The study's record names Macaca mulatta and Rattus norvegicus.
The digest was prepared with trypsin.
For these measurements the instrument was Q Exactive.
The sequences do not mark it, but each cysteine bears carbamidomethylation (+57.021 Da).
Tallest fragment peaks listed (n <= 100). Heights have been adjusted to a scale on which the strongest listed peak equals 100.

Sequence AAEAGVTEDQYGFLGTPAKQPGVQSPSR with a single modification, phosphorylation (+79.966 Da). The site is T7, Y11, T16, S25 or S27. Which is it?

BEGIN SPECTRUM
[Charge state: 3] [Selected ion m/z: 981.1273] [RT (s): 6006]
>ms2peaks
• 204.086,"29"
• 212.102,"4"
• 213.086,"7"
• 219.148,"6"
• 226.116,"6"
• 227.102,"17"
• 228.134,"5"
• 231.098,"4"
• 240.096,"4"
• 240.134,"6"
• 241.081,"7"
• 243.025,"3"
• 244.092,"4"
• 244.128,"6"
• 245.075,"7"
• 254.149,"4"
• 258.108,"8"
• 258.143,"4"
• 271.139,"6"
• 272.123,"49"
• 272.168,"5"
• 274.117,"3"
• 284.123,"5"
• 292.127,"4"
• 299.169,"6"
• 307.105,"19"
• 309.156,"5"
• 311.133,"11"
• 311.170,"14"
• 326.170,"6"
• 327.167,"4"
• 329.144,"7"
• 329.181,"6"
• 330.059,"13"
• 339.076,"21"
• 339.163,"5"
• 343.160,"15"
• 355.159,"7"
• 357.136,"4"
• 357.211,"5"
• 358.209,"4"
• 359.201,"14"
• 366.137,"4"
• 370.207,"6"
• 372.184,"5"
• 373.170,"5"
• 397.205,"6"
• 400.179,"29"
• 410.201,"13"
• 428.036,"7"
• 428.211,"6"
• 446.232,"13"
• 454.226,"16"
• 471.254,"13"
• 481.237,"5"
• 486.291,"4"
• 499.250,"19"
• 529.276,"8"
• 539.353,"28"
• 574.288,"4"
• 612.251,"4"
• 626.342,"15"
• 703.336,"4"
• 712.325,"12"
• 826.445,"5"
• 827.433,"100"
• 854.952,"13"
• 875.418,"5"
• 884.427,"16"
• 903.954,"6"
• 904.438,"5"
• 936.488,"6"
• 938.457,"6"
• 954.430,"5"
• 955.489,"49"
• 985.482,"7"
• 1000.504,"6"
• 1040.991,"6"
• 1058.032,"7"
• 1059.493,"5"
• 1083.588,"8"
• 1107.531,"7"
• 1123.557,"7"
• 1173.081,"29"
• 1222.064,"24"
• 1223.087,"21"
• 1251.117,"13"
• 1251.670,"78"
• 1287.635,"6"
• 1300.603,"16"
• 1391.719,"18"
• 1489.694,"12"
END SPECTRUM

Ion(s) y17++ at 903.954 and y14 at 1489.694: match for T16, no match for Y11. Agreement with y17++ at 903.954, y18++ at 985.482 and y14 at 1489.694 is found for T16 but not for T7. Compatible with y8 at 827.433, y9 at 955.489 and y12 at 1251.670: T16. Not compatible: S25. So it is T16: AAEAGVTEDQYGFLGT[Phospho]PAKQPGVQSPSR.

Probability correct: 99%
Fragment ions:
y3: 359.201
y4: 446.232
y5: 574.288
y8: 827.433
y9: 955.489
y10: 1083.588
y12: 1251.670
y12++: 626.342
y14: 1489.694
y17++: 903.954
y18++: 985.482
y22++: 1222.064
b3: 272.123
b4: 343.160
b5: 400.179
b6: 499.250
y9-NH3: 938.457
y14-H3PO4: 1391.719
y16-H3PO4++: 826.445
y17-H3PO4++: 854.952
y18-H3PO4++: 936.488
y19-H3PO4++: 1000.504
y19-NH3++: 1040.991
y20-H3PO4++: 1058.032
y22-H3PO4++: 1173.081
y24-H3PO4++: 1251.117
b6-H2O: 481.237
a3: 244.128
a5: 372.184
a6: 471.254
int(TE-H2O): 213.086
int(QP): 226.116
int(VQ): 228.134
int(TE): 231.098
int(EAG-H2O): 240.096
int(GVT-H2O): 240.134
int(DQ): 244.092
int(ED): 245.075
int(PGV): 254.149
int(EAG): 258.108
int(GVT): 258.143
int(QY): 292.127
int(AEAG): 329.144
int(AGVT): 329.181